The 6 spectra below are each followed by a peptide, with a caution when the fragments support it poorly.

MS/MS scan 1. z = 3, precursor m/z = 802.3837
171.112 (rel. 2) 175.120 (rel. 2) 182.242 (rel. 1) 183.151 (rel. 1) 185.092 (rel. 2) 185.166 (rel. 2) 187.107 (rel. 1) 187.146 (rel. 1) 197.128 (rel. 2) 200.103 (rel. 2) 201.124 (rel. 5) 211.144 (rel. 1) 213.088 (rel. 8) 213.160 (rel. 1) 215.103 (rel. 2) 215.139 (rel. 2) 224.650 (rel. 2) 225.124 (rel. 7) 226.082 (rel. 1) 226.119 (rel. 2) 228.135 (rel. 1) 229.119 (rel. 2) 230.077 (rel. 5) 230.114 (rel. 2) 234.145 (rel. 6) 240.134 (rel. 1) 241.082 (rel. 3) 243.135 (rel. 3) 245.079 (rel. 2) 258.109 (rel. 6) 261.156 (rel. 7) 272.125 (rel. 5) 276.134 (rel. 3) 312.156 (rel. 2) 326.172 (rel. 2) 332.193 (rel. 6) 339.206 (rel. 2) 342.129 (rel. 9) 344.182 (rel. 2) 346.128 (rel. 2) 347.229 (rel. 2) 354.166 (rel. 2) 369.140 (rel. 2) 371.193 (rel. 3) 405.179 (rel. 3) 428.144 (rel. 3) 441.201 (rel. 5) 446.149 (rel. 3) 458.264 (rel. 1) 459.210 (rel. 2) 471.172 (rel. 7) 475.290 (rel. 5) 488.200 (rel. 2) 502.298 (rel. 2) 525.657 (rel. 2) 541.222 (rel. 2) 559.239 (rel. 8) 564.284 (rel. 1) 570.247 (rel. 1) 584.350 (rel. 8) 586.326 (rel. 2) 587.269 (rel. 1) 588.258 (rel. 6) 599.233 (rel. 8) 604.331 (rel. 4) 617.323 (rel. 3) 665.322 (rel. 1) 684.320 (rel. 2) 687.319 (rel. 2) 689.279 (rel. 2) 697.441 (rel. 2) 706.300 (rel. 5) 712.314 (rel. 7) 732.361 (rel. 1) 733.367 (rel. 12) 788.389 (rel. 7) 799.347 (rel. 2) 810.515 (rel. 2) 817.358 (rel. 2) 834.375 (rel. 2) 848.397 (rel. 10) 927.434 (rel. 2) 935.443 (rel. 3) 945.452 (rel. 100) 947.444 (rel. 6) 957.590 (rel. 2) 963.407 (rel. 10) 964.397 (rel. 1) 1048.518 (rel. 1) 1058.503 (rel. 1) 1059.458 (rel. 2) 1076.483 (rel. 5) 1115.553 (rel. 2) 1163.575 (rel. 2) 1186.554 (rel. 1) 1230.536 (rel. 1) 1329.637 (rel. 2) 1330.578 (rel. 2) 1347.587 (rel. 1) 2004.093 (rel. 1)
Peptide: NN[Deamidated]TDLFQEIVDGIPDEEQLSK
ID confidence: more likely than not
Next best: N[Deamidated]NTDLFQEIVDGIPDEEQLSK - less likely
The peaks do not settle the modification site.
Matched peaks (first sequence):
171.11 → internal-GI
183.15 → internal-IP-CO
185.09 → internal-PD-CO
185.17 → internal-IV-CO
187.11 → internal-VD-CO
201.12 → internal-LS
211.14 → internal-IP
213.09 → internal-PD
213.16 → internal-IV
215.10 → internal-VD
215.14 → internal-EI-CO
225.12 → internal-EI-H2O
229.12 → internal-DL
230.08 → b2
230.11 → internal-QE-CO
234.15 → y2
243.14 → internal-EI
245.08 → internal-DE
258.11 → internal-QE
272.13 → internal-VDG
276.13 → internal-FQ
326.17 → internal-IPD
342.13 → internal-PDE
347.23 → y3
371.19 → internal-QEI
405.18 → internal-FQE
428.14 → b4-H2O
446.15 → b4
458.26 → y4-NH3
471.17 → internal-PDEE
475.29 → y4
541.22 → b5-H2O
559.24 → b5
586.33 → y5-H2O
599.23 → internal-PDEEQ
604.33 → y5
665.32 → y12^2+
689.28 → b6-NH3
706.30 → b6
712.31 → internal-PDEEQL
733.37 → y6
834.38 → b7
848.40 → y7
927.43 → y8-H2O
945.45 → y8
963.41 → b8
1059.46 → b9-NH3
1076.48 → b9
1115.55 → y10
1329.64 → y12
1330.58 → b12-NH3
1347.59 → b12

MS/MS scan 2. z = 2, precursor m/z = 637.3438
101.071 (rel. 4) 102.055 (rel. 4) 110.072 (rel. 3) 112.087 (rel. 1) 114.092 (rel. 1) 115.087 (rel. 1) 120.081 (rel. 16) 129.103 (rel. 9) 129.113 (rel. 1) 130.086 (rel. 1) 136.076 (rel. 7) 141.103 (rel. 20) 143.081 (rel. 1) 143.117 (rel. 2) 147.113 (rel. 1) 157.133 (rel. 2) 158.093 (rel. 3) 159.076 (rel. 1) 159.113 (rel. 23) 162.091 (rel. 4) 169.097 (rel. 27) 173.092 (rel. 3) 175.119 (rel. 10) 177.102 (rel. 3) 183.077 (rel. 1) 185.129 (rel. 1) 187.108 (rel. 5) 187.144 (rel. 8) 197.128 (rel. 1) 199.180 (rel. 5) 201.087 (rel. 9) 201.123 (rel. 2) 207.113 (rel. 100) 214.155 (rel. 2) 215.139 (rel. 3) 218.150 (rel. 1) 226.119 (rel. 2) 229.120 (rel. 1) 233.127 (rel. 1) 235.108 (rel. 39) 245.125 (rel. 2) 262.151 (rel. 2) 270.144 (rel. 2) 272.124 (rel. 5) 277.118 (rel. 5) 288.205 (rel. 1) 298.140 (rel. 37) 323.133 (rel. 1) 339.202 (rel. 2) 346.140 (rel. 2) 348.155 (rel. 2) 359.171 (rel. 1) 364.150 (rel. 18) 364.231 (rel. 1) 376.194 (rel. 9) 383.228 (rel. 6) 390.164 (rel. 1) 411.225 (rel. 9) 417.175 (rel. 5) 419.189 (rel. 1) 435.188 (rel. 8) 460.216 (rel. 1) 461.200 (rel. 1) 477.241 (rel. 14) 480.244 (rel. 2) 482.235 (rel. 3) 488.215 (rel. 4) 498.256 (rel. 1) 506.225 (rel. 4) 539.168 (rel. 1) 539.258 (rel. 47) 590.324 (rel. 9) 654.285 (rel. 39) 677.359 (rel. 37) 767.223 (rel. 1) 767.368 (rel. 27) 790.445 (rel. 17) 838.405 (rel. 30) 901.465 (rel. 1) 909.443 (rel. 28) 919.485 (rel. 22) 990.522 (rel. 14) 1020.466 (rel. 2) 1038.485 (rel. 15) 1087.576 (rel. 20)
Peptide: SVPAEISLTGSGR
ID confidence: almost certain
Specificity: one end was not made by the enzyme
Matched peaks:
102.06 → E immonium
112.09 → R-NH3 immonium
129.11 → R immonium
158.09 → y1-NH3
159.11 → a2
169.10 → b2-H2O
175.12 → y1
187.11 → b2
298.14 → internal-PAE
359.17 → y4-NH3
376.19 → y4
411.23 → internal-PAEI
460.22 → y5-NH3
477.24 → y5
498.26 → internal-PAEIS
590.32 → y6
677.36 → y7
790.45 → y8
919.49 → y9
990.52 → y10
1087.58 → y11

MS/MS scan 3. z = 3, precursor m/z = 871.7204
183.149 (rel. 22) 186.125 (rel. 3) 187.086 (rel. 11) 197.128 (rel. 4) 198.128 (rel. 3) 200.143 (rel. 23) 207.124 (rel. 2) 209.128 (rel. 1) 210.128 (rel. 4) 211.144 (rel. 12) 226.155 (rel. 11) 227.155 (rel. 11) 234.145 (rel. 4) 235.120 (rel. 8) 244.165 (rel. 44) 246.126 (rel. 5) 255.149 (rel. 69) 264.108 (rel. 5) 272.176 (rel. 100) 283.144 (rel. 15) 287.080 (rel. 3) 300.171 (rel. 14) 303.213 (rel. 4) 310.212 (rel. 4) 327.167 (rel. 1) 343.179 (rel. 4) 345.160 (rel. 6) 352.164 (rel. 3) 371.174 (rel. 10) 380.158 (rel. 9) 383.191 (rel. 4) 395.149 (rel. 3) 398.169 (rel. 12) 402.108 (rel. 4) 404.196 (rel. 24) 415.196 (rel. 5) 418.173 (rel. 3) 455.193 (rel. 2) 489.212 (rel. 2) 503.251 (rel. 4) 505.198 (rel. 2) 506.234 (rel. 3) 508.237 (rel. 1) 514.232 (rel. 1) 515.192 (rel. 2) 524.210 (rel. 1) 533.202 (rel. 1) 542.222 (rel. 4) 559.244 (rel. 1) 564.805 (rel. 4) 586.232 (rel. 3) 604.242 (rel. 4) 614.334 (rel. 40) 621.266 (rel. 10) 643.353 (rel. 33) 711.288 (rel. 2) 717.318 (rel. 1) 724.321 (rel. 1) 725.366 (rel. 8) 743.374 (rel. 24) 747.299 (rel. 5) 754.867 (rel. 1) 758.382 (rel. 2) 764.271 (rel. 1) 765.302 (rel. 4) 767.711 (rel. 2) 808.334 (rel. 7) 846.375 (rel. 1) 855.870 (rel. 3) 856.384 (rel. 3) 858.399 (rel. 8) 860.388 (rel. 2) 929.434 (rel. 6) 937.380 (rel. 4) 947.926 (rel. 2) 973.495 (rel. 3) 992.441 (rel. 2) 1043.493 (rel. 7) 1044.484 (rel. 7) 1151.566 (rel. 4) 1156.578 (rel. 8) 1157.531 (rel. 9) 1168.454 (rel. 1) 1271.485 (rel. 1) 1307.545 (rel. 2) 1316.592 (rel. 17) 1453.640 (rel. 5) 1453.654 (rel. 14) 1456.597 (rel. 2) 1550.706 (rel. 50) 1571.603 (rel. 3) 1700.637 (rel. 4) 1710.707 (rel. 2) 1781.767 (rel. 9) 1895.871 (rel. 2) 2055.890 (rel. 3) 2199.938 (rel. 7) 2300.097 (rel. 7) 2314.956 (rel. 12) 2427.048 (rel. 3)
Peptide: WLN[Deamidated]GSC[Carbamidomethyl]LAC[Carbamidomethyl]PHC[Carbamidomethyl]LNADEPLC[Carbamidomethyl]PK
ID confidence: almost certain
Matched peaks:
183.15 → internal-PL-CO
207.12 → internal-PH-CO
211.14 → internal-PL
226.16 → y2-H2O
235.12 → internal-PH
244.17 → y2
272.18 → a2
300.17 → b2
345.16 → internal-C[Carbamidomethyl]LA
371.17 → internal-PLC[Carbamidomethyl]
395.15 → internal-C[Carbamidomethyl]PH
398.17 → b3-NH3
404.20 → y3
415.20 → b3
418.17 → internal-GSC[Carbamidomethyl]L
455.19 → b4-NH3
542.22 → b5-NH3
559.24 → b5
614.33 → y5
725.37 → y6-H2O
743.37 → y6
855.87 → y14^2+
858.40 → y7
929.43 → y8
947.93 → y16^2+
1043.49 → y9
1156.58 → y10
1316.59 → y11
1453.65 → y12
1550.71 → y13
1781.77 → y15
2427.05 → y21

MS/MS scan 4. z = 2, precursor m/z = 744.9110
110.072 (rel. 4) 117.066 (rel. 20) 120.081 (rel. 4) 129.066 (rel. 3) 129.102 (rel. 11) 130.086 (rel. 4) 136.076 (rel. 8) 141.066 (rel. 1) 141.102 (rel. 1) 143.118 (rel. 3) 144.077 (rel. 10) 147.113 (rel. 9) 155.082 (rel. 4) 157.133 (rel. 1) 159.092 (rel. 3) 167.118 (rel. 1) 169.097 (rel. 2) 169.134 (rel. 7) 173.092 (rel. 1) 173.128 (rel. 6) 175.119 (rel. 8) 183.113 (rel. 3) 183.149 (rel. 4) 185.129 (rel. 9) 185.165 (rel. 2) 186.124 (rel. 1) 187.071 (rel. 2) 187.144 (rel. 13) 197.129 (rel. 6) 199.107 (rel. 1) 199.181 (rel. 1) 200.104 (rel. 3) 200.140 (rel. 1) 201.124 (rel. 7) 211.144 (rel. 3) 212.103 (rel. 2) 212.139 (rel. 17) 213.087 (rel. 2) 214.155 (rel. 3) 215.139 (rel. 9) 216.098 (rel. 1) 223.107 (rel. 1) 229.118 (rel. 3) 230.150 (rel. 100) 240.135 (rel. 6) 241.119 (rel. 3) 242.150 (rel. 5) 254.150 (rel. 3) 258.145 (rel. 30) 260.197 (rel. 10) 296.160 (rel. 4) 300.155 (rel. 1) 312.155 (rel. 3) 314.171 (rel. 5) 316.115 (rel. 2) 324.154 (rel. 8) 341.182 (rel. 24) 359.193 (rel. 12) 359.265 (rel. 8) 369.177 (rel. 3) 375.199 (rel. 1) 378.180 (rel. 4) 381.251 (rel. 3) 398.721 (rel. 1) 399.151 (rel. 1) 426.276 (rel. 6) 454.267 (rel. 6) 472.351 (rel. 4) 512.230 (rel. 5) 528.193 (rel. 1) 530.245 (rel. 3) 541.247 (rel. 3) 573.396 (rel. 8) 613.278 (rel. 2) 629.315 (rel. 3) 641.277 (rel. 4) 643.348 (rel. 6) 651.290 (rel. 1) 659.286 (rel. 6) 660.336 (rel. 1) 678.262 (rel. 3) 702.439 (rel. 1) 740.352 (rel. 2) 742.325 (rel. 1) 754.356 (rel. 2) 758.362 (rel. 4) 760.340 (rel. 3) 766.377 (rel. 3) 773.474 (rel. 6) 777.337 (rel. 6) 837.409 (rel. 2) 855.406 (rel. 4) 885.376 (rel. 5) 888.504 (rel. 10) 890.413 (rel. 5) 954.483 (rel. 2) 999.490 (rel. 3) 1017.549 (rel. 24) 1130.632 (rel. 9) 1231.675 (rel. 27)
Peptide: [Carbamidomethyl]-SLTIEDAETLVLK
ID confidence: more likely than not
Matched peaks:
117.07 → a1
129.10 → y1-H2O
130.09 → y1-NH3
147.11 → y1
187.07 → internal-DA
187.14 → internal-LT-CO
197.13 → internal-LT-H2O
215.14 → internal-LT
230.15 → a2
240.14 → b2-H2O
258.15 → b2
260.20 → y2
316.12 → internal-EDA
341.18 → b3-H2O
359.19 → b3
359.27 → y3
454.27 → b4-H2O
472.35 → y4
573.40 → y5
702.44 → y6
773.47 → y7
888.50 → y8
1017.55 → y9
1130.63 → y10
1231.68 → y11

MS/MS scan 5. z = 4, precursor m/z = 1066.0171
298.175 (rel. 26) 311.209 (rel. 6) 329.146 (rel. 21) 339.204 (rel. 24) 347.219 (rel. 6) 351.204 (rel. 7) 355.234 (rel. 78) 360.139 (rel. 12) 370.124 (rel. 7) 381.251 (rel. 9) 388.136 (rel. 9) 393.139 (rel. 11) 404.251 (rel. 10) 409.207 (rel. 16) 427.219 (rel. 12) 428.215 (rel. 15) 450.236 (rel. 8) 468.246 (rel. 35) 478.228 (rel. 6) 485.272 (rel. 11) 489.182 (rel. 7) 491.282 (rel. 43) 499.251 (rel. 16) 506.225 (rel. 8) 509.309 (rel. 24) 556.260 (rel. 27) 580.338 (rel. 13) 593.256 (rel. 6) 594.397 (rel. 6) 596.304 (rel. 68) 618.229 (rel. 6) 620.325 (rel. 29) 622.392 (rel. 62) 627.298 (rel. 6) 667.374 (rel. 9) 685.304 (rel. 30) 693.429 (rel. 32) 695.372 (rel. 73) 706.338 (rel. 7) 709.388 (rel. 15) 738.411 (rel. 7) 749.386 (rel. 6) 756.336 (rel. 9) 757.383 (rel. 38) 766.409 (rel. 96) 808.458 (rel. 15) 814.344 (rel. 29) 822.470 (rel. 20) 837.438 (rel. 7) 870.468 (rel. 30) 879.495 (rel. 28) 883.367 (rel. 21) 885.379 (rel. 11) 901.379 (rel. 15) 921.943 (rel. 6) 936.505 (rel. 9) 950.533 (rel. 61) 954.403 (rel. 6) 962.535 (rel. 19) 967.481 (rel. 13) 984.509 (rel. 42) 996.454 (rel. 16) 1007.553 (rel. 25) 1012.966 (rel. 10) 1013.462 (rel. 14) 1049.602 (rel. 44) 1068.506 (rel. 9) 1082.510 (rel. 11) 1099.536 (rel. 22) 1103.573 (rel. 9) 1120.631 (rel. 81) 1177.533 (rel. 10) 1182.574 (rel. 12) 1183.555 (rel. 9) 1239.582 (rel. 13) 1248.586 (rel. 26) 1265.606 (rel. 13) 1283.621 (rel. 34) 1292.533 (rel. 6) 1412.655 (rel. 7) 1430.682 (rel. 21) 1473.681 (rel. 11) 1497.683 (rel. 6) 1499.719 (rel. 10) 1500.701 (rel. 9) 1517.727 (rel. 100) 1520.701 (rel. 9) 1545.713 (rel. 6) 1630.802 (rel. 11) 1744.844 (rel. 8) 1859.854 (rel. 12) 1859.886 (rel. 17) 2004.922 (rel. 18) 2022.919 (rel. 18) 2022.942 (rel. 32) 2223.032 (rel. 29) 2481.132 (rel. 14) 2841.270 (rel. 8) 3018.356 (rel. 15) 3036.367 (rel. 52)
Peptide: no peptide assigned

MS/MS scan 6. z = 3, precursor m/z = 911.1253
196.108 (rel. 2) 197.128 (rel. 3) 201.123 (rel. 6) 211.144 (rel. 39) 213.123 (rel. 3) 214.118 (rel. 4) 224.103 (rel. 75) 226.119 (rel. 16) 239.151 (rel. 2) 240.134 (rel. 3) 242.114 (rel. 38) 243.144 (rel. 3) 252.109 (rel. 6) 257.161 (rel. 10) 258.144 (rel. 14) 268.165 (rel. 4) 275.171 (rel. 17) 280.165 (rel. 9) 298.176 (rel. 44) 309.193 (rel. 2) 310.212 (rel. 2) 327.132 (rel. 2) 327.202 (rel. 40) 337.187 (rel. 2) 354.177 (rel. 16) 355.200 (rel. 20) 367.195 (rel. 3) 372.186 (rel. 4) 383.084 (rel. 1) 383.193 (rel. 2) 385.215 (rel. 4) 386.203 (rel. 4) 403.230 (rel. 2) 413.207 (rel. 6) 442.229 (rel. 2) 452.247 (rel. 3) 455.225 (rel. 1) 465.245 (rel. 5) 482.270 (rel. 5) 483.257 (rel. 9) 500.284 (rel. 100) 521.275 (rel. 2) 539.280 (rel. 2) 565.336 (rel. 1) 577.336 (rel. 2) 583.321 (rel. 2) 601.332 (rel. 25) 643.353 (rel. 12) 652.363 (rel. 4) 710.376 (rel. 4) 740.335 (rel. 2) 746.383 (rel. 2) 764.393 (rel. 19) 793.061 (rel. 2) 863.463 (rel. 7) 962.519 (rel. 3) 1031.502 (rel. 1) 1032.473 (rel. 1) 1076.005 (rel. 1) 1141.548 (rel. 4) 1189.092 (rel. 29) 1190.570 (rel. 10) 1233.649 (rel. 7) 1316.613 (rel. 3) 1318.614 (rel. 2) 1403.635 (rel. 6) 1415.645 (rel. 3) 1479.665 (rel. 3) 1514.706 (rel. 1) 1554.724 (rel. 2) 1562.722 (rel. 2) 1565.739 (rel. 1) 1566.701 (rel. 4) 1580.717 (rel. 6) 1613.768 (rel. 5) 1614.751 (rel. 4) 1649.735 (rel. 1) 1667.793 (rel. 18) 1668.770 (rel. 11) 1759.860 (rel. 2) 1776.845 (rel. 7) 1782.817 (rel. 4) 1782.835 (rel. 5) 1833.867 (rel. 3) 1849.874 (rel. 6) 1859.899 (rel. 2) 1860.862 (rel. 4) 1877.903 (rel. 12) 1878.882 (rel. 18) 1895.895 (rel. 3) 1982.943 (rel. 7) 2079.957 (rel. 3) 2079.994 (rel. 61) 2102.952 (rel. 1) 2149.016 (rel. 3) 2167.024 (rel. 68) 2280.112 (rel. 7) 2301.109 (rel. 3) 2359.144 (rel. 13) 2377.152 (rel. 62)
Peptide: GSPIPISPSIDTW[Dioxidation]DRDVVYTPQQK
ID confidence: highly likely
Matched peaks:
201.12 → internal-IS
211.14 → internal-PI
214.12 → a3
224.10 → b3-H2O
226.12 → internal-PQ
242.11 → b3
257.16 → y2-H2O
258.14 → y2-NH3
275.17 → y2
280.17 → internal-SPI-H2O
298.18 → internal-SPI
327.20 → a4
337.19 → b4-H2O
354.18 → internal-PQQ
355.20 → b4
386.20 → y3-NH3
403.23 → y3
452.25 → b5
455.23 → internal-TPQQ
482.27 → y4-H2O
483.26 → y4-NH3
500.28 → y4
539.28 → y9^2+
565.34 → b6
583.32 → y5-H2O
601.33 → y5
652.36 → b7
746.38 → y6-H2O
764.39 → y6
863.46 → y7
962.52 → y8
1031.50 → y17-H2O^2+
1189.09 → y20^2+
1233.65 → y10
1667.79 → y13
1782.84 → y14
1877.90 → y15-H2O
1878.88 → y15-NH3
1895.90 → y15
1982.94 → y16
2079.99 → y17
2149.02 → y18-H2O
2167.02 → y18
2280.11 → y19
2359.14 → y20-H2O
2377.15 → y20

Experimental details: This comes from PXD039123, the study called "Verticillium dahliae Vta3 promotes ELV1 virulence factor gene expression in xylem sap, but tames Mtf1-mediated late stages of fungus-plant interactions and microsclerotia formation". The sample was prepared from Verticillium dahliae JR2. The study examines how the transcription factor Vta3 of the tomato wilt fungus Verticillium dahliae controls virulence genes and the regulator Mtf1. For proteomics, GFP-Trap pull-downs from the wild type, a free-GFP strain and a Vta3-GFP strain tested whether Mtf1 co-purifies with Vta3. Proteolysis: trypsin. The instrument in this experiment was Q Exactive HF. Fragments with a clear isotope pattern were recalculated as singly charged ions.